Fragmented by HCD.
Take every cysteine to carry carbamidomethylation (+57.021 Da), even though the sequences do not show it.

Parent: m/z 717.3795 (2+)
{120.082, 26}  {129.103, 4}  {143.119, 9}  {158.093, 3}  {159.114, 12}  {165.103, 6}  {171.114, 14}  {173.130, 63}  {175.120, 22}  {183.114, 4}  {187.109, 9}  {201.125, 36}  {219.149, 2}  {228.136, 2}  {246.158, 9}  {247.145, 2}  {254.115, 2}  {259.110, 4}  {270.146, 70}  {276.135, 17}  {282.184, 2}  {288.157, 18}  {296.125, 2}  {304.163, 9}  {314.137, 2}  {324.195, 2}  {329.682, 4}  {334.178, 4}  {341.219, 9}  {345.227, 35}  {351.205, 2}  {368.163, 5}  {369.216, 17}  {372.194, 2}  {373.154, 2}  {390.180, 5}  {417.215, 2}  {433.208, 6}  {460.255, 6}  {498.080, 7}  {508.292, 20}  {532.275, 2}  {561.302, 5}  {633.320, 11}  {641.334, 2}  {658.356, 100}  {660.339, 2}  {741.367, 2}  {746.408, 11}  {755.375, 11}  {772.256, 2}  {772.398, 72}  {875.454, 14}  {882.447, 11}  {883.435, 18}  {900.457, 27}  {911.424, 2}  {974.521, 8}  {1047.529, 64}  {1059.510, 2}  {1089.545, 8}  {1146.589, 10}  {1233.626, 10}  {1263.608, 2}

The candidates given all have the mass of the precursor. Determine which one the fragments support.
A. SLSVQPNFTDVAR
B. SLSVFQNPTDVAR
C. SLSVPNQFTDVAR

SLSVFQNPTDVAR, listed as B. Per candidate, the matched b and y ions number 10 for A, 14 for B and 10 for C.

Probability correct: 99%
Peaks accounted for: 175.120 y1, 246.158 y2, 345.227 y3, 460.255 y4, 561.302 y5, 658.356 y6, 329.682 y6²⁺, 772.398 y7, 900.457 y8, 1047.529 y9, 1146.589 y10, 1233.626 y11, 201.125 b2, 288.157 b3, 158.093 y1-NH3, 641.334 y6-NH3, 755.375 y7-NH3, 882.447 y8-H2O, 883.435 y8-NH3, 183.114 b2-H2O, 270.146 b3-H2O, 369.216 b4-H2O, 173.130 a2, 143.119 int. VA-CO, 159.114 int. SV-CO, 171.114 int. VA, 187.109 int. SV, 219.149 int. VF-CO, 247.145 int. VF, 276.135 int. FQ, 296.125 int. PTD-H2O, 314.137 int. PTD, 334.178 int. SVF, 390.180 int. FQN, 120.082 Imm-F